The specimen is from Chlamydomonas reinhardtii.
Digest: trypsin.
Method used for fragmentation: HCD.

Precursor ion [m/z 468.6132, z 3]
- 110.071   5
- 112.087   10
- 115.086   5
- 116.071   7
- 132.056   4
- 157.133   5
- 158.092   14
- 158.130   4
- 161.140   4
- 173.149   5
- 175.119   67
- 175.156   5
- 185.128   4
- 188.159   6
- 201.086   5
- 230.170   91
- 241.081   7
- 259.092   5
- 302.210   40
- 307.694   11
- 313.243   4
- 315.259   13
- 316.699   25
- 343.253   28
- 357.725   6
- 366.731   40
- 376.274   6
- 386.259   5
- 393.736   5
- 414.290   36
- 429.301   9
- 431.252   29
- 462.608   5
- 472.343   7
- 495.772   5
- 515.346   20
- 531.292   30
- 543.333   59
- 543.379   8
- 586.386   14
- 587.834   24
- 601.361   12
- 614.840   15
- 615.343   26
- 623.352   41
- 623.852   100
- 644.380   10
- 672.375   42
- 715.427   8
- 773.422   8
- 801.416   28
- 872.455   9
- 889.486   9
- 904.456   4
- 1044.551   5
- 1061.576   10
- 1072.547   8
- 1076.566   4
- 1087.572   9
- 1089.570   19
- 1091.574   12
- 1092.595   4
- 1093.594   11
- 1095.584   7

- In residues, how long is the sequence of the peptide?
  The peptide has 8 residues.

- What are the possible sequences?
  [+229.1629]-LAEEEAK[+229.1629]R, almost certain, 99%

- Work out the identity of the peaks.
  175.12 = y1, 302.21 = y3++, 366.73 = y4++, 431.25 = y5++, 495.77 = y6++, 1061.58 = y7, 531.29 = y7++, 343.25 = b1, 414.29 = b2, 543.33 = b3, 672.38 = b4, 801.42 = b5, 872.46 = b6, 158.09 = y1-NH3, 586.39 = y3-NH3, 715.43 = y4-NH3, 357.73 = y4-H2O++, 1044.55 = y7-NH3, 315.26 = a1, 644.38 = a4, 773.42 = a5, 462.61 = prec-H2O+++, 201.09 = internal AE, 241.08 = internal EE-H2O, 259.09 = internal EE, 429.30 = internal AK[+229.1629], 112.09 = imm. R-NH3, 230.17 = cleaved tag